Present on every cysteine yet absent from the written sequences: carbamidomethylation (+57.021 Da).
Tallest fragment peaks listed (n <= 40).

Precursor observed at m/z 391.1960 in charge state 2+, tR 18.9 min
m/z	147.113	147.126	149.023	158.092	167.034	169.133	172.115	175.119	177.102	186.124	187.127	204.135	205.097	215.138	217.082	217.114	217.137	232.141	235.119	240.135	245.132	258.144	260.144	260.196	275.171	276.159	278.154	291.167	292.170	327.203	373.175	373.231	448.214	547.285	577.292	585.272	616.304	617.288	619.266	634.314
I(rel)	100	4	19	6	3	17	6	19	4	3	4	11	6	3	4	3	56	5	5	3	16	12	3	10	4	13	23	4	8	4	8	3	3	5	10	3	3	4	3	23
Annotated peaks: 147.113 y1, 275.171 y2, 577.292 y5, 634.314 y6, 205.097 b2, 258.144 y2-NH3, 616.304 y6-H2O, 617.288 y6-NH3, 177.102 a2
Candidates, best first: {"FGSSQQK": "90%"}
PTMs: none
Elemental formula: C33H52N10O12
Calculated monoisotopic mass: 780.3766 Da
Protein match: Short-chain specific acyl-CoA dehydrogenase, mitochondrial (Acads, P15651)
Position in protein: 130-136
Observed mass: 780.377 Da
Stretches of unproven order: S3-Q5

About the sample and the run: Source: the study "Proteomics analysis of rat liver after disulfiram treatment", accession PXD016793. The sample is from Rattus norvegicus. Experimental condition: strain: Sprague-Dawley; material: liver; treatment: none (standard diet alone); dose: 0 mg/kg body weight; medium: standard diet; time: 12 weeks. The peptides result from digestion with trypsin. Fragmentation was carried out by HCD, with Q Exactive as the instrument.